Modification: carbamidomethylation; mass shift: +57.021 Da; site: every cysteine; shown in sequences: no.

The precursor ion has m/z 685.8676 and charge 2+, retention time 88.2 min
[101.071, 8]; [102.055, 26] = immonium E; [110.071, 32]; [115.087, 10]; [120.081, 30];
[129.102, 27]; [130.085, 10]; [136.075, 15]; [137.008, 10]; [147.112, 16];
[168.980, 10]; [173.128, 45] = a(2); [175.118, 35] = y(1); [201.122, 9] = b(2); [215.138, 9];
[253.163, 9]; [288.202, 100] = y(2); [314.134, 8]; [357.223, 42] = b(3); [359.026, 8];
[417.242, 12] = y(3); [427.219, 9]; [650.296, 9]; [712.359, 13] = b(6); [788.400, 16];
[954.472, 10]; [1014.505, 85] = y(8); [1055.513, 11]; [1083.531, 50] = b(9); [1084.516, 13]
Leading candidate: SLRPEEIEELR
Chance of being right: 99%
Mods: none
Molecular formula: C58H99N17O21
Precursor mass error: +0.4 ppm
Backbone bonds with an ion: 6 of 10

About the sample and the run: Organisms in this study: Macaca mulatta and Rattus norvegicus. The sample: material: dorsolateral prefrontal cortex; time: 7 years of age; age group: young; extract: heat-stable fraction, total lysate (unenriched). Proteins were proteolysed with trypsin. Data were collected on Q Exactive.